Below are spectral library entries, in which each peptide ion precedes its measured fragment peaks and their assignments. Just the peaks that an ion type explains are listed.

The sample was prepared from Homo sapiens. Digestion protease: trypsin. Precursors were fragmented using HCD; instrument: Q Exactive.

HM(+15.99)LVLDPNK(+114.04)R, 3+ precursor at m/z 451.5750
110.072: 814 [H immonium]; 175.119: 1000 [y1]; 221.104: 123 [b2-CH4SO]; 285.102: 250 [b2]
306.168: 99 [y4-NH3++]; 314.681: 575 [y4++]; 334.190: 198 [b3-CH4SO]; 360.196: 85 [M(+15.99)LV internal]
398.186: 289 [b3]; 417.257: 171 [y2]; 469.260: 111 [a4]; 497.255: 526 [b4]
531.302: 222 [y3]; 611.329: 94 [y4-NH3]; 628.355: 686 [y4]; 661.369: 72 [b6-CH4SO]
725.371: 89 [b6]
Confidence in the match: high, 99%

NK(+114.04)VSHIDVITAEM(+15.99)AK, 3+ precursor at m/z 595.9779
102.056: 216 [E immonium]; 110.072: 648 [H immonium]; 129.103: 599 [y1-H2O]; 130.087: 275 [y1-NH3]
147.113: 439 [y1]; 201.124: 225 [y2-NH3]; 218.150: 278 [y2]; 301.188: 258 [y3-CH4SO]
302.135: 142 [TAE internal]; 306.156: 143 [VSH-H2O internal]; 324.168: 379 [VSH internal]; 338.183: 130 [SHI internal]
340.162: 217 [b2-NH3]; 340.678: 150 [b5++]; 348.123: 138 [AEM(+15.99) internal]; 357.189: 379 [b2]
365.185: 308 [y3]; 366.179: 151 [HID internal]; 430.231: 169 [y4-CH4SO]; 437.251: 161 [VSHI internal]
449.170: 104 [TAEM(+15.99) internal]; 453.210: 196 [SHID internal]; 454.734: 770 [b7++]; 456.257: 158 [b3]
476.219: 90 [y4-H2O]; 494.229: 164 [y4]; 501.268: 295 [y5-CH4SO]; 565.266: 444 [y5]
602.315: 727 [y6-CH4SO]; 666.314: 1000 [y6]; 680.349: 281 [b5]; 715.403: 284 [y7-CH4SO]
779.399: 438 [y7]; 878.467: 110 [y8]; 908.459: 223 [b7]; 929.495: 220 [y9-CH4SO]
993.495: 225 [y9]; 1007.531: 184 [b8]; 1042.584: 100 [y10-CH4SO]; 1106.576: 100 [y10]
Confidence in the match: high, 99%